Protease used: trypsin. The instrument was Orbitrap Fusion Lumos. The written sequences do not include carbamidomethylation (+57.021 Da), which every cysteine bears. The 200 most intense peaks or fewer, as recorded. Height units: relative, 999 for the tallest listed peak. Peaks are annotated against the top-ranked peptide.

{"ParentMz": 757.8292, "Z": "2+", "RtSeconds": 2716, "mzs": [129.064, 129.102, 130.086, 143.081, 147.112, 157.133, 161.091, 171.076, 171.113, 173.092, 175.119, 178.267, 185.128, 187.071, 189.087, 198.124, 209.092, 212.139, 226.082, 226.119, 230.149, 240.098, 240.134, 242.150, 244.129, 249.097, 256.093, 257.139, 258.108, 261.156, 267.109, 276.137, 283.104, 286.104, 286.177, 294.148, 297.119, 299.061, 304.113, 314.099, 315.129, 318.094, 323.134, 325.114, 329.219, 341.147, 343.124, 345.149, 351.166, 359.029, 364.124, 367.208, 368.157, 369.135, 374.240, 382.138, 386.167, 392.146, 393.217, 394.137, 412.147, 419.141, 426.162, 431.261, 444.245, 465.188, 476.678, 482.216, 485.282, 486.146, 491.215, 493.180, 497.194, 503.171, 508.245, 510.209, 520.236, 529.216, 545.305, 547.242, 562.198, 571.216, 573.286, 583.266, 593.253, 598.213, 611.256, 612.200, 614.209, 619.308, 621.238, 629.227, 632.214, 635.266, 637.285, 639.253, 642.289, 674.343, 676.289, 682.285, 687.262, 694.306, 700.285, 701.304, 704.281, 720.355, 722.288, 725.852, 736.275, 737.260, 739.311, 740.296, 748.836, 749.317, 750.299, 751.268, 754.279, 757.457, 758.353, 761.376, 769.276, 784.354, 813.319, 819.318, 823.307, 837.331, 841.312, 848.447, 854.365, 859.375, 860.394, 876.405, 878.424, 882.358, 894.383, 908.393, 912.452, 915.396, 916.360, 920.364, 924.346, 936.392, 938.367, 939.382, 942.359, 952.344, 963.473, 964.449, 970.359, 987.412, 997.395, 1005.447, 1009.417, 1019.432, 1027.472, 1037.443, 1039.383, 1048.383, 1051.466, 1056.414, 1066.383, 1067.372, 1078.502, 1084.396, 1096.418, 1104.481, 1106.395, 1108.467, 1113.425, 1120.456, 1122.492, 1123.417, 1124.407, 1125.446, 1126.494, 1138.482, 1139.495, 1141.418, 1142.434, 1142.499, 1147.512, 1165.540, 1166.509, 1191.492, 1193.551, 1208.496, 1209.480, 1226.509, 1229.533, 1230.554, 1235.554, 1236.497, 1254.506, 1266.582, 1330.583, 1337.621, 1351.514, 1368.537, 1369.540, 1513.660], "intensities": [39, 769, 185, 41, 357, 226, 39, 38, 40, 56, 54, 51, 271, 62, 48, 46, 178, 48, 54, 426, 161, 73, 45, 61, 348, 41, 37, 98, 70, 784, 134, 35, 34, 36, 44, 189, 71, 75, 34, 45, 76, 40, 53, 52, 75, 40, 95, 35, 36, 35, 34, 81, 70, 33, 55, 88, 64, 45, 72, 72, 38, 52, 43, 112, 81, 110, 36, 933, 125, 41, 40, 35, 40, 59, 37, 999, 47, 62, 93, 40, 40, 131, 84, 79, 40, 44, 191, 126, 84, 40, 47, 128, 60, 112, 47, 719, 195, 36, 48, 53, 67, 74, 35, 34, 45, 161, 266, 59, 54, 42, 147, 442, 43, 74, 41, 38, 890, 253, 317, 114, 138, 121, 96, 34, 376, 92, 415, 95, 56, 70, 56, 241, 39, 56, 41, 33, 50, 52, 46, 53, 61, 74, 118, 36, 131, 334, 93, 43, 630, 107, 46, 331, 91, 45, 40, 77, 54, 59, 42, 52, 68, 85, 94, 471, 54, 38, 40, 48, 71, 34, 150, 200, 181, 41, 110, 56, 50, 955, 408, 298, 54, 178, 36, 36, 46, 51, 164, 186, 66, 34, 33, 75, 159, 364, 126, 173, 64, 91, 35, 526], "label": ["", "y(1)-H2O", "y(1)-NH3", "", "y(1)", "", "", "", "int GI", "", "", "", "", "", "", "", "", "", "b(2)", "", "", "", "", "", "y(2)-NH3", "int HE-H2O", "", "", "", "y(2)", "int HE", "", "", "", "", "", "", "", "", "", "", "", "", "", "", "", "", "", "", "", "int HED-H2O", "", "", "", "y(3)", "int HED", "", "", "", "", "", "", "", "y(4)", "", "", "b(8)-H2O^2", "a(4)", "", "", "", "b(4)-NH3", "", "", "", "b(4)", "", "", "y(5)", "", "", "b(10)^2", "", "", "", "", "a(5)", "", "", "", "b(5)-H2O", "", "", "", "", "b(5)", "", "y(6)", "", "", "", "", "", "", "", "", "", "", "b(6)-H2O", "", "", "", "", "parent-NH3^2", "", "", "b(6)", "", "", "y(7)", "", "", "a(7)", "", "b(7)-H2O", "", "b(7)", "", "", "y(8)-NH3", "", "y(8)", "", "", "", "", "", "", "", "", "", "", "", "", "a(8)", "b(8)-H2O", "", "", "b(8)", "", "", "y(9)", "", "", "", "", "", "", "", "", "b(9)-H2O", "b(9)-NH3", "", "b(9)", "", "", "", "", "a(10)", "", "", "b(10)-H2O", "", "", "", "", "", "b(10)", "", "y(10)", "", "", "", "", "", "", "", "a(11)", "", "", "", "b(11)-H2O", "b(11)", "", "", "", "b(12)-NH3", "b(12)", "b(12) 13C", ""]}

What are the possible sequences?
(-17.03)-QNFHEDSENGINK
ID confidence: firm
Likely also present: LATSDDKFEDVM(+15.99)K (2+, m/z 757.86): b(2) 185.128, b(3) 286.177, y(2) 294.148, y(3) 393.217, y(4) 508.245, y(5) 637.285, y(6) 784.354, b(8) 878.424, y(7) 912.452, y(8) 1027.472, b(10) 1122.492, y(10) 1229.533, y(11) 1330.583